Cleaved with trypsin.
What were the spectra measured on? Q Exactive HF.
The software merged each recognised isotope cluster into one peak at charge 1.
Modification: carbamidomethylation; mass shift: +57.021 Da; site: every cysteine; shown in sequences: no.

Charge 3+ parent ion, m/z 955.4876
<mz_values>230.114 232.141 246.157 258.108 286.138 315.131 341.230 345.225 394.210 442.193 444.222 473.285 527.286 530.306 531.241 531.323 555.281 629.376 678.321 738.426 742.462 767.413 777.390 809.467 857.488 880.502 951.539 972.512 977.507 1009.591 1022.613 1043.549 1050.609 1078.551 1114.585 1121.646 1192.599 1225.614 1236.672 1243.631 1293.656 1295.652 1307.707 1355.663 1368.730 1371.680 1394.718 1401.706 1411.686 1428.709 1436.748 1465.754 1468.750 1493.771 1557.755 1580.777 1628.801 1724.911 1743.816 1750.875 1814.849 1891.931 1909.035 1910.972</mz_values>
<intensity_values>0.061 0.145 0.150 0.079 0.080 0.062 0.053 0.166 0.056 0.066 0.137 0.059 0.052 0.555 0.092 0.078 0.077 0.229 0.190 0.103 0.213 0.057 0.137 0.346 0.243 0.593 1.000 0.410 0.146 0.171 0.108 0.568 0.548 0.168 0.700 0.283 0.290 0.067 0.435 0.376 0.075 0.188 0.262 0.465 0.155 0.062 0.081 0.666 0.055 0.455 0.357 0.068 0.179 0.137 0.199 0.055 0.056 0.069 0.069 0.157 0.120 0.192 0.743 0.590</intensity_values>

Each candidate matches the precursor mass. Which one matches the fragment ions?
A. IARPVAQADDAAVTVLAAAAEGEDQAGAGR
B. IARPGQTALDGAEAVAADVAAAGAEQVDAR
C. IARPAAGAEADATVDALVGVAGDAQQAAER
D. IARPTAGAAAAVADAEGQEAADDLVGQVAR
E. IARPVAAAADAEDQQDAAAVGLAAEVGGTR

Select D (IARPTAGAAAAVADAEGQEAADDLVGQVAR). Tally of matched b and y ions: 2 for A, 2 for B, 1 for C, 29 for D and 1 for E.

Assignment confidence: 99%
Peak annotations:
246.157 y2
345.225 y3
473.285 y4
530.306 y5
629.376 y6
742.462 y7
857.488 y8
972.512 y9
1043.549 y10
1114.585 y11
1243.631 y12
1371.680 y13
1428.709 y14
1557.755 y15
1628.801 y16
1743.816 y17
1814.849 y18
341.230 b3
738.426 b8
809.467 b9
880.502 b10
951.539 b11
1050.609 b12
1121.646 b13
1236.672 b14
1307.707 b15
1436.748 b16
1493.771 b17
1750.875 b19
1225.614 y12-H2O
1411.686 y14-NH3
1022.613 a12
230.114 internal TAG
258.108 internal QE
286.138 internal VAD
315.131 internal EGQ